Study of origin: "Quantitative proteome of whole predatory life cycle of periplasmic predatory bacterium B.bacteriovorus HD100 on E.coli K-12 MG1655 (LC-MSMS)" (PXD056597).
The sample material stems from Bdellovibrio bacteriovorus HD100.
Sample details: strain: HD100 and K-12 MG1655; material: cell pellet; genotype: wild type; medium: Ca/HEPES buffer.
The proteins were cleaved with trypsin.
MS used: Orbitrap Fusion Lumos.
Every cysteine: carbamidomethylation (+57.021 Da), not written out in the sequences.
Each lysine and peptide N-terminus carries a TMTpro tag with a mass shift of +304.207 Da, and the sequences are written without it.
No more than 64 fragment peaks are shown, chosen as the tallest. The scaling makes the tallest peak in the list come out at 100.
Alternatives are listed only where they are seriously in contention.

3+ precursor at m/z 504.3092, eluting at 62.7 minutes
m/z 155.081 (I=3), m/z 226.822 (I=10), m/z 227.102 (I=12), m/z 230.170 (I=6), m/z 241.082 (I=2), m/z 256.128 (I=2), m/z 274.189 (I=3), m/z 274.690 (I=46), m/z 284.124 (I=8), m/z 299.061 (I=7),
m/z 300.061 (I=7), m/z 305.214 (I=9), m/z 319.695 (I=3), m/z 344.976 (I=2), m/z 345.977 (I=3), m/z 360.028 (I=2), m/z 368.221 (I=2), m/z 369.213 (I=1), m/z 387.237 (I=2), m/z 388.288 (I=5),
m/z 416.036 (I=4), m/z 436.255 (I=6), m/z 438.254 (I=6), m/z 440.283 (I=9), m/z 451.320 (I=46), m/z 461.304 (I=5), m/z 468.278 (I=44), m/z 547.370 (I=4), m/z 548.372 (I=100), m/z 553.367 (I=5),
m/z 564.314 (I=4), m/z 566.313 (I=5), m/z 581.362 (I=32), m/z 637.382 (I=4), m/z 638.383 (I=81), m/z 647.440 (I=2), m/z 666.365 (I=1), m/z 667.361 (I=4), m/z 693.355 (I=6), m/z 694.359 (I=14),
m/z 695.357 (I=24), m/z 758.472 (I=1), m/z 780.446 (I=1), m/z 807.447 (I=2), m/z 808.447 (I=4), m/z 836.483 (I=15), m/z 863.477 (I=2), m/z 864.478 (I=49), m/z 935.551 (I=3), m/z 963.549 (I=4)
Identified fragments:
mz,ion
155.081,int. GP
227.102,int. PE
274.690,y2++
284.124,int. GPE
305.214,whole tag
440.283,a1
451.320,y1
468.278,b1
548.372,y2
553.367,a2
581.362,b2
638.383,b3
647.440,y3
758.472,y4-H2O
836.483,a5
864.478,b5
935.551,a6
963.549,b6
Candidate sequences:
- YIGPEVPK: high
Monoisotopic mass: 1509.9052 Da
Precursor mass error: +0.4 ppm
Order not shown by the fragments: P4-E5